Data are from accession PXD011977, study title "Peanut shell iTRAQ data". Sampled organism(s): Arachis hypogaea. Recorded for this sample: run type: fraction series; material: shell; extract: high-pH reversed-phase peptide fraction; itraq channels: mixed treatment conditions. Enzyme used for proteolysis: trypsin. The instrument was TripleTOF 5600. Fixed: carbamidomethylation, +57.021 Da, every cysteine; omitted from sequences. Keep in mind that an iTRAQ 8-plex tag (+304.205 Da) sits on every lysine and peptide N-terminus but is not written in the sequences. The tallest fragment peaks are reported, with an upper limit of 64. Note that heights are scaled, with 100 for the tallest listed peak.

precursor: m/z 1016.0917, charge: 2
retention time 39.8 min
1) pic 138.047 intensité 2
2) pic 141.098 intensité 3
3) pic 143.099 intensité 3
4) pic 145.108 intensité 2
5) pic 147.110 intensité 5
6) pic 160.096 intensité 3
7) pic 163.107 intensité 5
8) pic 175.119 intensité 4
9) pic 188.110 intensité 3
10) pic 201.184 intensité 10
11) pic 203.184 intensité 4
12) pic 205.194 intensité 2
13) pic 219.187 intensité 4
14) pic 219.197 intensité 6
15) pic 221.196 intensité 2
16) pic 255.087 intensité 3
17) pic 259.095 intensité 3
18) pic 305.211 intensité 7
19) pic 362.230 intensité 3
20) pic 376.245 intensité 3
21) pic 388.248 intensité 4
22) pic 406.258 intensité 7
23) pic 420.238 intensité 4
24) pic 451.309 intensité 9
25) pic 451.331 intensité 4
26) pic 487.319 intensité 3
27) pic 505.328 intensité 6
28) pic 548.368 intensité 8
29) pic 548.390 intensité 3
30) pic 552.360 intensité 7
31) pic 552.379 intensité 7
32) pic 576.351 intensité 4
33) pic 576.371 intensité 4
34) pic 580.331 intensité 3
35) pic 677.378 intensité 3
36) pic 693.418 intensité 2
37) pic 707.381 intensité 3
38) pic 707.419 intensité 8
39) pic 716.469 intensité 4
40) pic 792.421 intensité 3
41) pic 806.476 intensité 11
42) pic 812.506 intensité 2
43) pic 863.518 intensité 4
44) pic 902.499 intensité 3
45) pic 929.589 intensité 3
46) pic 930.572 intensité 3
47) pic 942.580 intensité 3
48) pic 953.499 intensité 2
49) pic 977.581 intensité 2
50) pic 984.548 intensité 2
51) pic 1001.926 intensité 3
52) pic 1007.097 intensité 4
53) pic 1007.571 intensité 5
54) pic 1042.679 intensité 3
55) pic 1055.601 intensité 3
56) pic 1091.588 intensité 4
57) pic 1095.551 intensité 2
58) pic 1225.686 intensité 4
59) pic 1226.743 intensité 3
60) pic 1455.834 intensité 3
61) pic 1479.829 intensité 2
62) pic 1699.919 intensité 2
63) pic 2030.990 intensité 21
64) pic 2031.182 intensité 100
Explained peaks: y2+ 552.360; y4+ 812.506; y6+ 1055.601; y8+ 1225.686; y10+ 1455.834; b1+ 406.258; b2+ 505.328; b3+ 576.371; b4+ 707.419; b5+ 806.476; b8+ 1091.588; b11+ 1479.829; b2-H2O+ 487.319; a3+ 548.368; p-H2O++ 1007.097; p-NH3++ 1007.571; p+ 2031.182; intact tag 305.211
Top hit: TVAMVGLDQFITK
Confidence in the match: confident
Monoisotopic mass: 2030.1696 Da | Matched intensity: 51% | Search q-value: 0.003 | Measured neutral mass: 2030.169 Da | Specificity: one end was not made by the enzyme